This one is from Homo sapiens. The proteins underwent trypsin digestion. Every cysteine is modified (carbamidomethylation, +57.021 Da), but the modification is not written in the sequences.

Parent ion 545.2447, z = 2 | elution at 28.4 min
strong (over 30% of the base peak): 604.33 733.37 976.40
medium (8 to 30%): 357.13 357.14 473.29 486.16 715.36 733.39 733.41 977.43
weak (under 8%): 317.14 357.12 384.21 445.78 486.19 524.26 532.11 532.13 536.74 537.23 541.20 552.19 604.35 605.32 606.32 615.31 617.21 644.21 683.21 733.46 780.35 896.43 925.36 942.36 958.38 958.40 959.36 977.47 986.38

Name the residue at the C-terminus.
Arginine, R.

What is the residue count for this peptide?
8 residues.

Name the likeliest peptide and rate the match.
LY(ph)EMANLR
Match probability: 99%

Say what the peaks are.
473.29 → y4+
604.33 → y5+
733.37 → y6+
976.40 → y7+
357.12 → b2+
486.16 → b3+
617.21 → b4+
715.36 → y6-H2O+
958.38 → y7-H2O+
959.36 → y7-NH3+
536.74 → parent-NH3++

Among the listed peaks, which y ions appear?
y4, y5, y6 and y7.